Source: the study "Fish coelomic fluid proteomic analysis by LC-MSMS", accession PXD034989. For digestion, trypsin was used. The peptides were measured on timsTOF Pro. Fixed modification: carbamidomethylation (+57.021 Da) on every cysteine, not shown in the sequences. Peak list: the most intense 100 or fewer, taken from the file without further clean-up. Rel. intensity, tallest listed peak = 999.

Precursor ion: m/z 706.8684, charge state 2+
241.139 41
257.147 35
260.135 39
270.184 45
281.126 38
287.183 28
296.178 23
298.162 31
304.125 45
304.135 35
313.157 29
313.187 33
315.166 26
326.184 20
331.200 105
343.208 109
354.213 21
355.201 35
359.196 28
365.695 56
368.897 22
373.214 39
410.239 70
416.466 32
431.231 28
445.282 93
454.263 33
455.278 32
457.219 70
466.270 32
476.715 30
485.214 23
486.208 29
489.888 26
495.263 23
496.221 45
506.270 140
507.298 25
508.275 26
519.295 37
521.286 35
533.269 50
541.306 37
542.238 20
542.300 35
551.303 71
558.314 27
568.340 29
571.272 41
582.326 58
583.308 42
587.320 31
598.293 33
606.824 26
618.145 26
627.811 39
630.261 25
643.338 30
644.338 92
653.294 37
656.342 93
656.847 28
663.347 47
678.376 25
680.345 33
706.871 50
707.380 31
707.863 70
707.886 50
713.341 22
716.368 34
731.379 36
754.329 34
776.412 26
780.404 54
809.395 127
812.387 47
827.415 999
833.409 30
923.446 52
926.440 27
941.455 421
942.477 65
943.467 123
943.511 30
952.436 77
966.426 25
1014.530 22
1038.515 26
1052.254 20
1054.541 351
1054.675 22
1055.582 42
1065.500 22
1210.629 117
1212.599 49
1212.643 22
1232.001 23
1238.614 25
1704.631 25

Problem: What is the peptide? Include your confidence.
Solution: TTGVLNPSHYPAR
Match confidence: 99%

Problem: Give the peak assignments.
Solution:
- 326.184: y(3)-NH3
- 343.208: y(3)
- 359.196: b(4)
- 454.263: b(5)-H2O
- 485.214: int(PSHY)
- 506.270: y(4)
- 656.342: y(12)^2
- 656.847: y(12)^2 13C
- 713.341: y(6)-NH3
- 809.395: y(7)-H2O
- 827.415: y(7)
- 923.446: y(8)-H2O
- 941.455: y(8)
- 1054.541: y(9)
- 1210.629: y(11)
- 1238.614: b(12)